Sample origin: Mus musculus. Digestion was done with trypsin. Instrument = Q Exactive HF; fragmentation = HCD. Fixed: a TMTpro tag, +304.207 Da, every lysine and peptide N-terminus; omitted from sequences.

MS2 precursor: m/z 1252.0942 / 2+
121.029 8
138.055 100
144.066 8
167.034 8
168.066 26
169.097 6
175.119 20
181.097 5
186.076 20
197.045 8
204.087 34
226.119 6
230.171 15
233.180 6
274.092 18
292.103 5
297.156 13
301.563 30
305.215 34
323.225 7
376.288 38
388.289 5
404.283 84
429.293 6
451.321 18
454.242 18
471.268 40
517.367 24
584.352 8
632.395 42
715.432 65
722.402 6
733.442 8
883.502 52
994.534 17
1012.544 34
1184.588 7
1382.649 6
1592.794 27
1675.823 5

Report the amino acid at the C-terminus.
R, that is, arginine.

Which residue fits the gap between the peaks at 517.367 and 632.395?
The gap equals 115.028 and corresponds to aspartate (D), which has a residue mass of 115.027.

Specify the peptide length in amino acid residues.
The peptide is 19 residues long.

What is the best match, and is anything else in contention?
VLDT[Phospho]PLS[Phospho]EGDEPTTLPAQR
How sure: confident
Lower-ranked matches: none close

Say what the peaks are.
{"internal PA": 169.097, "y1": 175.119, "internal PAQ": 297.156, "cleaved tag": 305.215, "a1": 376.288, "b1": 404.283, "y4-17": 454.242, "y4": 471.268, "b2": 517.367, "y5": 584.352, "b3": 632.395, "b4-98": 715.432, "y8": 883.502, "y9-18": 994.534, "y9": 1012.544, "y11": 1184.588, "y13-98": 1382.649, "y15-98": 1592.794}

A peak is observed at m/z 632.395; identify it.
mz=632.395; ion=b3; description=the first 3 residues (VLD), charge 1+

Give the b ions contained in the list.
b1, b2 and b3.